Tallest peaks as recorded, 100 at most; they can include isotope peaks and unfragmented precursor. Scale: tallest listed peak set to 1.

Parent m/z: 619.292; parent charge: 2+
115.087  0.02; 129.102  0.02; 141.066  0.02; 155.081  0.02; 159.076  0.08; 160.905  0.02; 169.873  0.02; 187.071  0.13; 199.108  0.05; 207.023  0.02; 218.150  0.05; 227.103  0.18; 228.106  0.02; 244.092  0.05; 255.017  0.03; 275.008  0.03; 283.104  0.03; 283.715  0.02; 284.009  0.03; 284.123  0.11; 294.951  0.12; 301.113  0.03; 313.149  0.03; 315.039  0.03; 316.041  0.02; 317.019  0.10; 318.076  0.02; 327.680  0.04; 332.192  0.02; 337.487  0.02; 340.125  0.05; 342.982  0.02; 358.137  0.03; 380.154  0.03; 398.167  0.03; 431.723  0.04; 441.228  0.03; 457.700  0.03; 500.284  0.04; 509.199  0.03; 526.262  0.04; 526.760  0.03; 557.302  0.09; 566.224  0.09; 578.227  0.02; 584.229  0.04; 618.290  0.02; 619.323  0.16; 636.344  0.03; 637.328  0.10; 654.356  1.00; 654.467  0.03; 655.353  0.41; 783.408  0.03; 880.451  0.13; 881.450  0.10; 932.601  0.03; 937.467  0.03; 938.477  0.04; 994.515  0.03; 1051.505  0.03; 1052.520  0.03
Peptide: GEGGGPEPGPANAK
Confidence: 99%
Competing matches: none found
PTMs: none; Intensity explained: 63%; Bond coverage: 10 of 13; From protein: Amyloid beta precursor protein binding family B member 1 (APBB1, O00213); Order not shown by the fragments: G1-E2, P10-A11, A13-K14
Ions assigned: y1-H2O (129.102), int(GP) (155.081), a2 (159.076), b2 (187.071), int(PE-CO) (199.108), y2 (218.150), int(PE) (227.103), int(PE) M+1 (228.106), b3 (244.092), b4-H2O (283.104), int(GPE) (284.123), b4 (301.113), y7++ (327.680), y3 (332.192), b5-H2O (340.125), b5 (358.137), y9-H2O++ (431.723), y5 (500.284), y12++ (526.262), y12++ M+1 (526.760), y6 (557.302), b7-H2O (566.224), b7 (584.229), y7-NH3 (637.328), y7 (654.356), y8 (783.408), y9 (880.451), y9 M+1 (881.450), y10 (937.467), y12 (1051.505)

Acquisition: This one is from Homo sapiens. Fragmentation = HCD.